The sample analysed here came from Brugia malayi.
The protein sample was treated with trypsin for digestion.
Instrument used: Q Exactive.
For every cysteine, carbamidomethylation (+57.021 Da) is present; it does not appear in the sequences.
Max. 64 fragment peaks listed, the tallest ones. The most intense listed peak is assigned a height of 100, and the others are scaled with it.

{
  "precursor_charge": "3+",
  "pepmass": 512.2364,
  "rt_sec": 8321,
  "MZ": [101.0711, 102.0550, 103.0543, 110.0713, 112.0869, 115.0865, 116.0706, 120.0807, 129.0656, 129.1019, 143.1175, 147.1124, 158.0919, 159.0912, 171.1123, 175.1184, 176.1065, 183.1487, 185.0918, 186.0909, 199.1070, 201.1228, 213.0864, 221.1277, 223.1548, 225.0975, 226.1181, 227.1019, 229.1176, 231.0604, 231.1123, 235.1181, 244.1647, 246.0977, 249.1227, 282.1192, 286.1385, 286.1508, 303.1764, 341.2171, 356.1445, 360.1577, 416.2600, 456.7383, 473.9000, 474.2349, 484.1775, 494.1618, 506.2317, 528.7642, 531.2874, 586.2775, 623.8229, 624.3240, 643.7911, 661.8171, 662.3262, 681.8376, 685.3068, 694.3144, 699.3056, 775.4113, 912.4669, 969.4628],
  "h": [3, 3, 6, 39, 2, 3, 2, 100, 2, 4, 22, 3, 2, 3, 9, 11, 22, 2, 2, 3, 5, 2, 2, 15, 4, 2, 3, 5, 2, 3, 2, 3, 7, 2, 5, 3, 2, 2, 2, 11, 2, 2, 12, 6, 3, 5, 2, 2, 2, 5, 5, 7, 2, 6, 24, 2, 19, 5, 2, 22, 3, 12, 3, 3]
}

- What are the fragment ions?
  {"175.1184": "y1 +R", "303.1764": "y2 +Q", "416.2600": "y3 +L", "531.2874": "y4 +D", "662.3262": "y5 +M", "775.4113": "y6 +I", "912.4669": "y7 +H", "456.7383": "y7(2+)", "528.7642": "y9(2+) +GS", "586.2775": "y10(2+) +N(deam)", "643.7911": "y11(2+) +D", "694.3144": "y12(2+) +T", "249.1227": "b2 +FT", "158.0919": "y1-17", "286.1508": "y2-17", "685.3068": "y12-18(2+)", "231.1123": "b2-18", "221.1277": "a2", "506.2317": "precursor-18(3+)", "201.1228": "int(DL-28)", "225.0975": "int(SH)", "229.1176": "int(DL)", "231.0604": "int(DN(deam))", "282.1192": "int(GSH)", "360.1577": "int(IMD)", "101.0711": "immonium Q", "110.0713": "immonium H", "112.0869": "immonium R-17", "120.0807": "immonium F"}

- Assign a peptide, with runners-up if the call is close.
  FTDN(deam)GSHIMDLQR
Confidence: near certain, 99%
Alternative assignments: none close

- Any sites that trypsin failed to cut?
  None.